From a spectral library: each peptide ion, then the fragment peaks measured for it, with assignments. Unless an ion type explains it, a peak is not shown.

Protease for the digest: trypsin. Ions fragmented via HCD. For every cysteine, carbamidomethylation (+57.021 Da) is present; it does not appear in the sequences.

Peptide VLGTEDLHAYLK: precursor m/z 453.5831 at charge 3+
(147.11 : 100) y1
(185.16 : 79) a2
(213.16 : 17) b2
(242.19 : 10) a3
(260.20 : 81) y2
(403.15 : 9) int GTED
(423.26 : 11) y3
(485.25 : 8) int LHAY
(494.30 : 12) y4
(494.76 : 9) y8^2+
(545.28 : 10) y9^2+
(564.79 : 14) y10-18^2+
(573.79 : 14) y10^2+
(630.33 : 8) y11^2+
(631.36 : 22) y5
(859.46 : 15) y7
(988.51 : 14) y8
Conf.: confident

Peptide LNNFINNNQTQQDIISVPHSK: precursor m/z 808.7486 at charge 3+
(183.11 : 6) int IS-18
(200.14 : 6) a2
(201.12 : 6) int IS
(211.11 : 6) b2-17
(228.13 : 33) b2
(229.09 : 10) int NN
(234.12 : 7) int NF-28
(234.15 : 5) y2
(235.12 : 19) int PH
(243.11 : 4) int NQ
(244.09 : 4) int QD
(262.12 : 8) int NF
(322.15 : 4) int PHS
(342.18 : 18) b3
(371.20 : 9) y3
(375.20 : 4) int NFI
(376.16 : 9) int NNF
(450.25 : 13) y4-18
(461.25 : 9) a4
(468.26 : 100) y4
(471.19 : 4) int NNNQ
(472.22 : 6) b4-17
(489.24 : 16) b4
(549.32 : 5) y5-18
(567.32 : 7) y5
(585.30 : 5) b5-17
(602.33 : 6) b5
(617.32 : 4) y11-18^2+
(654.36 : 33) y6
(699.34 : 4) b6-17
(767.44 : 32) y7
(813.40 : 3) b7-17
(880.53 : 10) y8
(995.55 : 17) y9
(1106.58 : 5) y10-17
(1123.60 : 11) y10
(1156.54 : 3) b10-17
(1251.65 : 4) y11
(1352.72 : 10) y12
Conf.: confident